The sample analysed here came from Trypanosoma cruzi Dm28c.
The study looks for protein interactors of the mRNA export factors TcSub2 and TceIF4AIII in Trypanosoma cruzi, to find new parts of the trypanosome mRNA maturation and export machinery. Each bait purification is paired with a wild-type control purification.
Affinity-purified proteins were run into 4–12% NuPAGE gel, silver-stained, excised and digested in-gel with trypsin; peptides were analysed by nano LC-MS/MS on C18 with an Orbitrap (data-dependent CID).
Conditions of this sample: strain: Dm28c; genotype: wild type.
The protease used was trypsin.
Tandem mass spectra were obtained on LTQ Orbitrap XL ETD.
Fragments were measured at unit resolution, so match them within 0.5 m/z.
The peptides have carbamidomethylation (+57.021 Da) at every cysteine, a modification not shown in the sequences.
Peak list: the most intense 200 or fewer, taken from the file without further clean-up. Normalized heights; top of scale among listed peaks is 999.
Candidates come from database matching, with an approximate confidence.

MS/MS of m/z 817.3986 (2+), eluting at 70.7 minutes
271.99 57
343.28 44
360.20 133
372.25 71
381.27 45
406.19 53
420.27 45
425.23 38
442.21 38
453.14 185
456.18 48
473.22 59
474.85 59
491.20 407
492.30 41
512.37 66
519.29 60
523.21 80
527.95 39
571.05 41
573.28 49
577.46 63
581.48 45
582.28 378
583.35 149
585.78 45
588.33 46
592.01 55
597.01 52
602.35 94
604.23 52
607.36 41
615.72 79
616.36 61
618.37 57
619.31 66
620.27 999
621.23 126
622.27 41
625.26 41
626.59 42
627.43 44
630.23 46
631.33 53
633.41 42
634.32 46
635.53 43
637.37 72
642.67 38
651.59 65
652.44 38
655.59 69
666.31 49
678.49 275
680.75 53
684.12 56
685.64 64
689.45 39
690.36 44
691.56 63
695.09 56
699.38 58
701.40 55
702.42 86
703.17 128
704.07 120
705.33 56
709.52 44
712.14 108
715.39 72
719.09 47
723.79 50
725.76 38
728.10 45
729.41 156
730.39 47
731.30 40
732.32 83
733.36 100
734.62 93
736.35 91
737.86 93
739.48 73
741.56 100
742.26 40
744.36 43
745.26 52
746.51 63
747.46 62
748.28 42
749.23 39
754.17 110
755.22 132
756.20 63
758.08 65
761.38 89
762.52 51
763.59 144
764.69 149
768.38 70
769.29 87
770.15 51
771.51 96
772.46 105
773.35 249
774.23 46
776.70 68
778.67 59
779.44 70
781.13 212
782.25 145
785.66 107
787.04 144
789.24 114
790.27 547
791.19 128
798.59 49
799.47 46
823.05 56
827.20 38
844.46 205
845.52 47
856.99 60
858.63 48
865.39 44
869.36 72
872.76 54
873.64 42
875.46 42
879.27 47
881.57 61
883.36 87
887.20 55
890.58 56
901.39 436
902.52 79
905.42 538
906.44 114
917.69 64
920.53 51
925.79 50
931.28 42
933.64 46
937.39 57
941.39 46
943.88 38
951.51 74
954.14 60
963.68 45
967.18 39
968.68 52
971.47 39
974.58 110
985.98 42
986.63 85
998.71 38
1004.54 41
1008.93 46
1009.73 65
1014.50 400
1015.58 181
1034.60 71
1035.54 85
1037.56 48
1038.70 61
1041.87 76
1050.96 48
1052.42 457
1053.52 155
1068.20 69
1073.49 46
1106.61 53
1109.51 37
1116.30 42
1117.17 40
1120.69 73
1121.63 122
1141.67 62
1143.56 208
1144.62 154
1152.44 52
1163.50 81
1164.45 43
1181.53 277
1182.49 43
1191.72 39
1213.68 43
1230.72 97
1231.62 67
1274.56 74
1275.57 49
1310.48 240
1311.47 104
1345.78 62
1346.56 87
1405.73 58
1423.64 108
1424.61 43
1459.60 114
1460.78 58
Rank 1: [+26.0157]-LAIEEFDGIEMANR
Match probability: 0.90
Other possibilities: nothing close
Mods: an acetaldehyde adduct on the N-terminus
Error: +0.5 ppm
Explained intensity: 44%
Bonds covered: 11 of 13
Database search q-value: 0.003
Neutral mass: 1632.783 Da
Peak annotations:
y3	360.20
y4	491.20
y5	620.27
y6	733.36
y7	790.27
y8	905.42
y9	1052.42
y10	1181.53
y11	1310.48
y12	1423.64
b5	582.28
b6	729.41
b7	844.46
b8	901.39
b9	1014.50
b10	1143.56
b11	1274.56
b13	1459.60
y4-H2O	473.22
y7-NH3	773.35
y10-H2O	1163.50
b8-H2O	883.36
a4	425.23
a6	701.40
y8^2 or b4	453.14
y4 iso1	492.30
b5 iso1	583.35
y5 iso1	621.23
b6 iso1	730.39
y7-NH3 iso1	774.23
y7 iso1	791.19
b7 iso1	845.52
b8 iso1	902.52
y8 iso1	906.44
b9 iso1	1015.58
y9 iso1	1053.52
b10 iso1	1144.62
y10 iso1	1182.49
b11 iso1	1275.57
y11 iso1	1311.47
y12 iso1	1424.61
b13 iso1	1460.78